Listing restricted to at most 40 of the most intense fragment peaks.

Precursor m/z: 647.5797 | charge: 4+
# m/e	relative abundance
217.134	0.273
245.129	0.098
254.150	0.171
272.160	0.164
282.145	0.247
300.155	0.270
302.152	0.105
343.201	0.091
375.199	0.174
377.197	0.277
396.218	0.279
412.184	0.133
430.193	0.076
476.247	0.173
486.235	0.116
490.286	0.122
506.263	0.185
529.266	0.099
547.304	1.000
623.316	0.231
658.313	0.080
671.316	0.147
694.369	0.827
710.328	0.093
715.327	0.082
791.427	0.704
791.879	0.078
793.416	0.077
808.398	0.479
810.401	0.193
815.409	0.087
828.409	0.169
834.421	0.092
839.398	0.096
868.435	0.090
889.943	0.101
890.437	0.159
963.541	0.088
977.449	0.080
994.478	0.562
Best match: EGKDVEGLIQGFHDGLTPFGIMAR (0.90)
PTMs: none; Elemental formula: C115H179N31O35S; Calculated monoisotopic mass: 2586.2901 Da; Precursor mass error: -0.1 ppm; Explained intensity: 69%; Cleavages seen: 11 of 23; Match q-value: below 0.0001; Precursor neutral mass: 2586.290 Da; Order not shown by the fragments: E1-D4, I9-G15, L16-T17, M22-R24
Peaks accounted for: 377.197 y3, 490.286 y4, 547.304 y5, 694.369 y6, 791.427 y7, 396.218 y7 2+, 430.193 b4, 529.266 b5, 658.313 b6, 715.327 b7, 828.409 b8, 791.879 b15 2+, 815.409 y15-NH3 2+, 412.184 b4-H2O, 810.401 b8-H2O, 889.943 b17-H2O 2+, 890.437 b17-NH3 2+, 217.134 internal PF-CO, 245.129 internal PF, 254.150 internal GLT-H2O, 272.160 internal GLT, 282.145 internal EGL-H2O, 300.155 internal EGL, 302.152 internal PFG, 343.201 internal KDV

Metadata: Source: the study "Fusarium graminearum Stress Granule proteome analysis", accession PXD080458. Sample organism: Fusarium graminearum. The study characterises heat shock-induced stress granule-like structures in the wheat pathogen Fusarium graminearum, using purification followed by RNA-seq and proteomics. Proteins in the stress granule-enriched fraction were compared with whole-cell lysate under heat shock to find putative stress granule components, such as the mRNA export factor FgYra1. The sample: extract: stress granule-enriched fraction. For digestion, trypsin was used. Spectrometer: Q Exactive.